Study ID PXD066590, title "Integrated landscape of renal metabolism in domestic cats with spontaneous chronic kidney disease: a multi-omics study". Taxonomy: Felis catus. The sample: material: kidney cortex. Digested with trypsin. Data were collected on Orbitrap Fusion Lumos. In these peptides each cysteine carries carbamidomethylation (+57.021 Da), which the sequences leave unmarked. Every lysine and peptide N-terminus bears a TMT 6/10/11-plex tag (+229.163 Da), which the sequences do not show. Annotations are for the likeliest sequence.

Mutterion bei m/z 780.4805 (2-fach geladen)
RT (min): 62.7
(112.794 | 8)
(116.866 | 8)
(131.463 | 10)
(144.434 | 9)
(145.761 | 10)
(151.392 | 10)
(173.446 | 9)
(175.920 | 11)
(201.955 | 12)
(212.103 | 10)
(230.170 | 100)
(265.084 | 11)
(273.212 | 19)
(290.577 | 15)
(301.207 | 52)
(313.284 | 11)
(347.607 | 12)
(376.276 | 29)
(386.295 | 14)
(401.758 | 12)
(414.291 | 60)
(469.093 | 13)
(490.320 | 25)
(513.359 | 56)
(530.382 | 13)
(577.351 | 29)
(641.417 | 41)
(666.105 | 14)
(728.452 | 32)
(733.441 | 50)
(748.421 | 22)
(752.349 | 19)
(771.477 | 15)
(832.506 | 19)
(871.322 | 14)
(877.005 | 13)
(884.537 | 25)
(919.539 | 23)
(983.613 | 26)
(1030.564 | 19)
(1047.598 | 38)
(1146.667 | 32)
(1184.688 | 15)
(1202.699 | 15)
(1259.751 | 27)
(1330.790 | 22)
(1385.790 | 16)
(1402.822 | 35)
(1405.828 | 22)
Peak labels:
y1 376.28
y3 490.32
y4 577.35
y6 733.44
y7 832.51
y8 919.54
y9 1047.60
y10 1146.67
y11 1259.75
b1 301.21
b2 414.29
b3 513.36
b4 641.42
b5 728.45
b7 884.54
b8 983.61
b11 1184.69
y9-NH3 1030.56
a1 273.21
a2 386.30
parent-H2O 2+ 771.48
intact tag 230.17
Suggested sequence: AIVQSVGVSGGK
Match confidence: very high, 99%
Chemical formula: C63[13C]8H124N16[15N]2O20; Calculated monoisotopic mass: 1558.9448 Da; Share of listed intensity explained: 67%; Precursor neutral mass: 1558.946 Da; Specificity: one end was not made by the enzyme; Order not shown by the fragments: none